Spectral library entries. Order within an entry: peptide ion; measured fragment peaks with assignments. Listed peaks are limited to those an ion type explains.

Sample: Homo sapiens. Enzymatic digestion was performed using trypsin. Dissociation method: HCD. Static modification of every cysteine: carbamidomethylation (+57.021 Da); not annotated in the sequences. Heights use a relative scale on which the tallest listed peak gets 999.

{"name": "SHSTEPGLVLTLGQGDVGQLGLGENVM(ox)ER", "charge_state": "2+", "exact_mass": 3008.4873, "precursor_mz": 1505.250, "mass_to_charge": [175.119, 225.098, 294.117, 312.128, 395.167, 413.174, 451.193, 455.186, 480.315, 524.208, 542.219, 664.310, 696.292, 781.384, 786.376, 791.365, 809.373, 850.366, 890.423, 908.442, 956.473, 1020.484, 1021.515, 1104.567, 1122.576, 1133.559, 1217.645, 1234.636, 1292.676, 1318.635, 1353.706, 1417.710, 1420.738, 1473.246, 1496.748, 1525.754, 1572.755, 1589.758, 1592.798, 1691.856, 1710.843, 1711.836, 1717.829, 1774.831, 1775.833, 1823.922, 1887.895, 1988.940, 2038.041, 2102.042, 2160.095, 2201.121, 2202.115, 2404.271, 2468.315], "rel_int": [255, 744, 70, 266, 199, 83, 51, 60, 57, 472, 999, 199, 76, 110, 85, 68, 367, 458, 62, 645, 209, 338, 491, 180, 197, 239, 230, 355, 110, 366, 264, 349, 186, 954, 482, 167, 197, 306, 190, 215, 324, 456, 190, 454, 596, 183, 95, 230, 234, 244, 154, 92, 209, 271, 458], "ion": ["y(1)", "b(2)", "b(3)-H2O", "b(3)", "b(4)-H2O", "b(4)", "y(3)", "internal HSTE", "internal PGLVL", "b(5)-H2O", "b(5)", "y(5)", "b(7)", "a(8)", "y(15)-H2O++", "b(8)-H2O", "b(8)", "y(7)", "b(9)-H2O", "b(9)", "y(9)-CH4SO", "y(9)", "b(10)", "b(11)-H2O", "b(11)", "y(10)", "b(12)-H2O", "y(24)++", "b(13)", "y(12)", "y(13)-CH4SO", "y(13)", "b(14)", "precursor-CH4SO++", "precursor-NH3++", "y(15)-CH4SO", "y(15)-NH3", "y(15)", "b(16)", "b(17)", "y(17)-CH4SO", "y(17)-CH4SO iso1", "y(16)", "y(17)", "y(17) iso1", "y(18)-CH4SO", "y(18)", "y(19)", "y(20)-CH4SO", "y(20)", "b(22)", "y(21)", "y(21) iso1", "y(24)-CH4SO", "y(24)"]}
Posterior probability: 99%

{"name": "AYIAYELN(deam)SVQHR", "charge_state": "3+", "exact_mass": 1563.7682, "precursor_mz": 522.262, "mass_to_charge": [110.072, 136.076, 157.134, 175.119, 185.129, 207.113, 215.140, 228.135, 235.108, 243.134, 249.160, 265.119, 277.157, 293.114, 312.178, 313.672, 348.193, 364.150, 371.187, 419.231, 423.207, 427.729, 440.236, 477.233, 483.246, 492.253, 539.308, 573.783, 609.303, 626.338, 665.843, 724.342, 741.365, 854.450, 965.490, 983.487, 1146.549, 1217.576], "rel_int": [139, 945, 66, 155, 71, 999, 55, 25, 558, 16, 58, 132, 21, 208, 109, 16, 110, 149, 96, 17, 14, 124, 82, 74, 88, 49, 82, 92, 109, 293, 22, 46, 641, 364, 19, 175, 53, 20], "ion": ["imm(H)", "imm(Y)", "internal IA-CO", "y(1)", "internal IA", "a(2)", "internal EL-CO", "internal VQ", "b(2)", "internal EL", "internal YI-CO", "internal YE-CO", "internal YI", "internal YE", "y(2)", "y(5)++", "b(3)", "internal AYE", "y(6)++", "b(4)", "y(3)-NH3", "y(7)++", "y(3)", "internal IAYE", "y(8)-H2O++", "y(8)++", "y(4)", "y(9)++", "y(10)++", "y(5)", "y(11)++", "y(6)-NH3", "y(6)", "y(7)", "y(8)-H2O", "y(8)", "y(9)", "y(10)"]}
Posterior probability: 99%

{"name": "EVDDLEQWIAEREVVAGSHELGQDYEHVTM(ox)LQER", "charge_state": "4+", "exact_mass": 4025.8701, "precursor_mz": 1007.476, "mass_to_charge": [136.075, 175.119, 201.123, 211.108, 229.117, 231.061, 304.160, 326.135, 330.129, 344.145, 432.221, 441.161, 459.171, 473.187, 483.260, 515.261, 554.244, 628.340, 661.315, 692.340, 729.388, 779.371, 793.388, 811.361, 828.462, 867.914, 892.460, 932.431, 965.520, 967.129, 997.436, 1000.961, 1004.822, 1029.518, 1040.995, 1066.850, 1072.988, 1094.566, 1108.516, 1138.545, 1152.546, 1158.552, 1207.592, 1228.593, 1257.630, 1266.940, 1321.636, 1344.634, 1372.658, 1500.714, 1621.742, 1670.807], "rel_int": [56, 155, 999, 198, 221, 97, 69, 189, 84, 122, 54, 542, 152, 160, 84, 129, 186, 90, 125, 117, 368, 97, 385, 88, 180, 99, 197, 84, 154, 87, 98, 92, 105, 187, 110, 104, 125, 91, 108, 83, 89, 83, 102, 111, 108, 92, 110, 74, 83, 84, 112, 103], "ion": ["imm(Y)", "y(1)", "a(2)", "b(2)-H2O", "b(2)", "internal DD", "y(2)", "b(3)-H2O", "internal VDD", "b(3)", "y(3)", "b(4)-H2O", "b(4)", "internal DDLE", "y(8)-CH4SO++", "y(8)++", "b(5)-H2O", "y(5)-CH4SO", "y(10)++", "y(5)", "y(6)-CH4SO", "y(13)-CH4SO++", "y(6)", "y(13)++", "y(7)-CH4SO", "y(14)++", "y(7)", "y(15)++", "y(8)-CH4SO", "y(25)+++", "b(8)-H2O", "y(16)++", "y(26)+++", "y(8)", "y(18)-CH4SO++", "y(27)+++", "y(18)++", "y(9)-CH4SO", "y(19)++", "b(20)-NH3++", "y(29)+++", "y(9)", "y(21)++", "y(31)+++", "y(10)-CH4SO", "y(32)+++", "y(10)", "b(24)-H2O++", "y(11)-CH4SO", "y(12)-CH4SO", "y(13)", "y(14)-CH4SO"]}
Posterior probability: 99%